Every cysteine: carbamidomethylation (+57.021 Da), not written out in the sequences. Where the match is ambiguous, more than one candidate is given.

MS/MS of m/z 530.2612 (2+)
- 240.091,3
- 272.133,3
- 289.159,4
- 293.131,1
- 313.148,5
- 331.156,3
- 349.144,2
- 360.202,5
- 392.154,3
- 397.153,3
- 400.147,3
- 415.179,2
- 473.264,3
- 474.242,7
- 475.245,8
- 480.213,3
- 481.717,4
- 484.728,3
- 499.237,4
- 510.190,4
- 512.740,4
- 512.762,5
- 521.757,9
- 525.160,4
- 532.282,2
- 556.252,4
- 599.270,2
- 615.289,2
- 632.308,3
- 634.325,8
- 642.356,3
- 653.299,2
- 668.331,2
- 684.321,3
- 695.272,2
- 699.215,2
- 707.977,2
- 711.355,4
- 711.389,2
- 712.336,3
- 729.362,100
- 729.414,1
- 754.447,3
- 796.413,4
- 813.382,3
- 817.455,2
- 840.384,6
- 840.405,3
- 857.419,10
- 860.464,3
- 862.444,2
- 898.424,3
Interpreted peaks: 289.16 -> y3 +GGR, 360.20 -> y4 +A, 474.24 -> y5 +N, 632.31 -> y7 +TG, 729.36 -> y8 +P, 857.42 -> y9 +Q, 331.16 -> b3 +TTQ, 272.13 -> y3-NH3, 615.29 -> y7-NH3, 711.36 -> y8-H2O, 712.34 -> y8-NH3, 840.41 -> y9-NH3, 313.15 -> b3-H2O, 521.76 -> precursor-NH3++
Leading candidate: TTQPTGNAGGR (0.99)
Elemental formula: C41H70N16O17 | Calculated monoisotopic mass: 1058.5105 Da | Bonds covered: 6 of 10 | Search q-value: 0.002 | Neutral mass: 1058.508 Da | Specificity: one end was not made by the enzyme | Order not shown by the fragments: T5-G6, G9-R11

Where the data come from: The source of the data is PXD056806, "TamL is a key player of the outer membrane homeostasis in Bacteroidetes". Species: Flavobacterium johnsoniae. Recorded for this sample: medium: CYE medium. Cleavage enzyme: trypsin. Which instrument? timsTOF Pro.